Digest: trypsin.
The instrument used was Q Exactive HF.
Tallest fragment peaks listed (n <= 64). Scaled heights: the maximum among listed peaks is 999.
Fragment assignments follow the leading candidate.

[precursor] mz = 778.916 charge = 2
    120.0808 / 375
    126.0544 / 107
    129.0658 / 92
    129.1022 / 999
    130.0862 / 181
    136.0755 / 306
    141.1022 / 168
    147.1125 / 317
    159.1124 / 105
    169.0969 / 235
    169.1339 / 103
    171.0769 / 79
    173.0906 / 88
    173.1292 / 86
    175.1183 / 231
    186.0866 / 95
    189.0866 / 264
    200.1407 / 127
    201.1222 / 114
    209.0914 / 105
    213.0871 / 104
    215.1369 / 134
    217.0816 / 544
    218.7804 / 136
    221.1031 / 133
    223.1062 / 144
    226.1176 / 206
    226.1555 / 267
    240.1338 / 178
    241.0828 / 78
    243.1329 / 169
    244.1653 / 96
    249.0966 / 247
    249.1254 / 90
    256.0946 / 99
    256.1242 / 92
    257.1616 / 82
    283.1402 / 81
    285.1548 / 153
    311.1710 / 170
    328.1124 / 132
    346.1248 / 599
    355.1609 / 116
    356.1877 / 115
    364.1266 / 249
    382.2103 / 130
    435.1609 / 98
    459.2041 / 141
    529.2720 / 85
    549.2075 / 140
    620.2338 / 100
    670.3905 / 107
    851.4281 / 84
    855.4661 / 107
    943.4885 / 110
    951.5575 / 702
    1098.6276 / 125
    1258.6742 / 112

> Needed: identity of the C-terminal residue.
K (lysine).

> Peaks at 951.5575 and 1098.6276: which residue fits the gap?
Observed 147.0701, residue mass 147.0684, matched to phenylalanine (F).

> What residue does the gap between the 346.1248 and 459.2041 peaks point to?
The residue matching the gap of 113.0793 is leucine or isoleucine (L/I), residue mass 113.0841.

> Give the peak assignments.
imm F 120.0808
y1-H2O+ 129.1022
y1-NH3+ 130.0862
y1+ 147.1125
a2+ 189.0866
b2+ 217.0816
y2-H2O+ 226.1555
y2+ 244.1653
b3-H2O+ 328.1124
b3+ 346.1248
b4+ 459.2041
y7+ 670.3905
y10+ 951.5575
y11+ 1098.6276

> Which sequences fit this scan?
SEELFPALGSGPKPK, probability 99%

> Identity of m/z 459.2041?
It is b4+ at m/z 459.2041: the first 4 residues (SEEL), charge 1+.

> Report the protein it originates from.
K Homology domain-containing protein (AnigIFM63604_006931, A0A9W6EA64, Aspergillus niger), residues 87 to 101 (other genes whose proteins hold it: 8).

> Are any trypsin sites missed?
There are none.